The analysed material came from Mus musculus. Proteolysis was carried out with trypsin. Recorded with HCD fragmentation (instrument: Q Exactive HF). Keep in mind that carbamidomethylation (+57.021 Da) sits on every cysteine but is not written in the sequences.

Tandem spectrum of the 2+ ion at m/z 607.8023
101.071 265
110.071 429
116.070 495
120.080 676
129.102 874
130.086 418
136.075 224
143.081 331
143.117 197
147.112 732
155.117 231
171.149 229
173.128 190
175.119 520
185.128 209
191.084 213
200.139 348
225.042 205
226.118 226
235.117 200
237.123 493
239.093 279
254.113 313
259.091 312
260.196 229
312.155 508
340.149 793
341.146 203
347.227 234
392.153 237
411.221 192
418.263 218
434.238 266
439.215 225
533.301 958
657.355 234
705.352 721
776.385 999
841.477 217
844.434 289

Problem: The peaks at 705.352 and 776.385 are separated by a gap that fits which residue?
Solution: The gap equals 71.033 and corresponds to alanine (A), which has a residue mass of 71.037.

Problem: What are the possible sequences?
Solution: [-17.0265]-QEVVAGDVGTTR
Probability correct: 0.99

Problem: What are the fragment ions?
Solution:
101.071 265 imm(Q)
110.071 429 ?
116.070 495 ?
120.080 676 ?
129.102 874 ?
130.086 418 ?
136.075 224 ?
143.081 331 ?
143.117 197 ?
147.112 732 ?
155.117 231 ?
171.149 229 ?
173.128 190 ?
175.119 520 y1
185.128 209 ?
191.084 213 ?
200.139 348 ?
225.042 205 ?
226.118 226 ?
235.117 200 ?
237.123 493 ?
239.093 279 ?
254.113 313 ?
259.091 312 ?
260.196 229 ?
312.155 508 a3
340.149 793 b3
341.146 203 ?
347.227 234 ?
392.153 237 ?
411.221 192 a4
418.263 218 ?
434.238 266 y4
439.215 225 b4
533.301 958 y5
657.355 234 ?
705.352 721 y7
776.385 999 y8
841.477 217 ?
844.434 289 ?

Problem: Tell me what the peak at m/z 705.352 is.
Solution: The peak at m/z 705.352 is the ion y7, which here means the last 7 residues (GDVGTTR), charge 1+.

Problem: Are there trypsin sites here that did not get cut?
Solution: It has none.